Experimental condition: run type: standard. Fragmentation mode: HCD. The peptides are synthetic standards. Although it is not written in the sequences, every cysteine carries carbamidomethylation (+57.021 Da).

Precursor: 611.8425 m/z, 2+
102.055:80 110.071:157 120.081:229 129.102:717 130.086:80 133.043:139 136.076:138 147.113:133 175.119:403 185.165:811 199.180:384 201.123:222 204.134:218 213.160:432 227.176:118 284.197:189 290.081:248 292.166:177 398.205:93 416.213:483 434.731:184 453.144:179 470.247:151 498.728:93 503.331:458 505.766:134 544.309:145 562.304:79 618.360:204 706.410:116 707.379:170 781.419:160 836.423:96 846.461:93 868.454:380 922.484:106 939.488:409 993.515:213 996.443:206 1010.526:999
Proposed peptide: VIAASYDKTVR
Confidence in the match: 99%
Mods: none
Monoisotopic mass: 1221.6717 Da
Error: -1.1 ppm
Intensity explained: 58%
Cleavages seen: 8 of 10
Observed mass: 1221.670 Da
Order taken from the database: K8-V10
Peak annotations: Y immonium 136.076, y1 175.119, a2 185.165, internal TV 201.123, b2 213.160, b3 284.197, b8-NH3 2+ 416.213, y7 2+ 434.731, y8 2+ 470.247, y4 503.331, y9 2+ 505.766, y10 2+ 562.304, y5 618.360, y6 781.419, y7 868.454, y8 939.488, y9 1010.526